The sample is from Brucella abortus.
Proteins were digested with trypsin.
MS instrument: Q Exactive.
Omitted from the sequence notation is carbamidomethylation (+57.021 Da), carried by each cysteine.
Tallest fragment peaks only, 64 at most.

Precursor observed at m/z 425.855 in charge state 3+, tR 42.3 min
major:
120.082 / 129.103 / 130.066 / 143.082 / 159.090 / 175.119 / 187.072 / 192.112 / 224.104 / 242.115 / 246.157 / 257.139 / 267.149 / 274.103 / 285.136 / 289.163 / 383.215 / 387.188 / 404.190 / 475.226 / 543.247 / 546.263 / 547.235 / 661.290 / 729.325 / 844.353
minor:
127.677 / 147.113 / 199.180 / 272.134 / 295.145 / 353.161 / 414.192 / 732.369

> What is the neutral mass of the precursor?
1274.543 Da; that is (m/z − 1.00728) times 3.

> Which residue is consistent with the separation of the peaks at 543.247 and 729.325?
The gap equals 186.078 and corresponds to tryptophan (W), which has a residue mass of 186.079.

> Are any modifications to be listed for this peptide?
No, none.

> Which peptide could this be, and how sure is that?
- HFFDWCHAR 0.99

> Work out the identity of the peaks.
* 175.119 = y1
* 246.157 = y2
* 383.215 = y3
* 192.112 = y3^2
* 543.247 = y4
* 729.325 = y5
* 844.353 = y6
* 285.136 = b2
* 547.235 = b4
* 414.192 = b3-18
* 257.139 = a2
* 267.149 = internal FF-28
* 295.145 = internal FF
* 120.082 = immonium F
* 159.090 = immonium W

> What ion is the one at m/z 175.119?
The m/z 175.119 peak is y1, meaning the last residue (R), charge 1+.

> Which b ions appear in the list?
b2 and b4.